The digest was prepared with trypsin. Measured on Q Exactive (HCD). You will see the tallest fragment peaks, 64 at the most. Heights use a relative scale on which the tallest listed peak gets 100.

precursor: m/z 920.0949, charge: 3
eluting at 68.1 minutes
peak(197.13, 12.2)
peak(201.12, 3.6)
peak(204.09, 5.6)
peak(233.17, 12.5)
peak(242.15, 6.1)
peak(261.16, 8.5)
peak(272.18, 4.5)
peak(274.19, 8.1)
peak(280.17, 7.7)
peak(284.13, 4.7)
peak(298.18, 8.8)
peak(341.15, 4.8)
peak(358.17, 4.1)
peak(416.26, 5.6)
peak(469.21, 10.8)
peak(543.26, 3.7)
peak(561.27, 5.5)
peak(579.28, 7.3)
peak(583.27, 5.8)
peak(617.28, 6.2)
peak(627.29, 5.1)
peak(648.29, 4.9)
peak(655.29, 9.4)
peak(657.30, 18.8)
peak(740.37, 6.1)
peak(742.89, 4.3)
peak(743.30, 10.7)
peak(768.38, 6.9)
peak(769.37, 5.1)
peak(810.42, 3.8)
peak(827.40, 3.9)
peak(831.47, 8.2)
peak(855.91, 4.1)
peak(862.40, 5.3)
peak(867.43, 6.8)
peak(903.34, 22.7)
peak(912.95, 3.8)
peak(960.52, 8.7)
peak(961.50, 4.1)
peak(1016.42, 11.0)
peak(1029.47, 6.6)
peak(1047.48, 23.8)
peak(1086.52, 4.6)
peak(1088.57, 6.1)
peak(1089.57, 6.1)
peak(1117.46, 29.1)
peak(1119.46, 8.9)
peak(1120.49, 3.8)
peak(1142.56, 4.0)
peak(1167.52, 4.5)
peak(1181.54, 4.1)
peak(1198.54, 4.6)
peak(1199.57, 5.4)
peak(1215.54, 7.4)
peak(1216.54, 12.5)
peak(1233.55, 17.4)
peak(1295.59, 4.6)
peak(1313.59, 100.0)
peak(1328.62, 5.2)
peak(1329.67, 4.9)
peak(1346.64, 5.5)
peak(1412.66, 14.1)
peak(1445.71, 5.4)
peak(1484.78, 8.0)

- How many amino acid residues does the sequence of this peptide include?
  Peptide length = 25 residues.

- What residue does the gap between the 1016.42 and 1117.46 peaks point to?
  The peaks are 101.04 apart, matching threonine (T) with residue mass 101.05.

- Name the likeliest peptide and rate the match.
  FLSSGSPGEGQWIVPVTLC(+57.02)C(+57.02)GSYEK
Confidence: 90%

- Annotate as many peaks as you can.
  583.27 y5, 903.34 y7, 1016.42 y8, 1117.46 y9, 1216.54 y10, 1313.59 y11, 657.30 y11^2, 1412.66 y12, 261.16 b2, 579.28 b6, 862.40 b9, 1047.48 b11, 1233.55 b12, 1346.64 b13, 1445.71 b14, 1295.59 y11-H2O, 648.29 y11-H2O^2, 561.27 b6-H2O, 1029.47 b11-H2O, 1215.54 b12-H2O, 1328.62 b13-H2O, 233.17 a2, 197.13 int(VP), 201.12 int(LS), 280.17 int(PVT-H2O), 284.13 int(PGE), 298.18 int(PVT), 341.15 int(PGEG), 469.21 int(PGEGQ), 655.29 int(PGEGQW)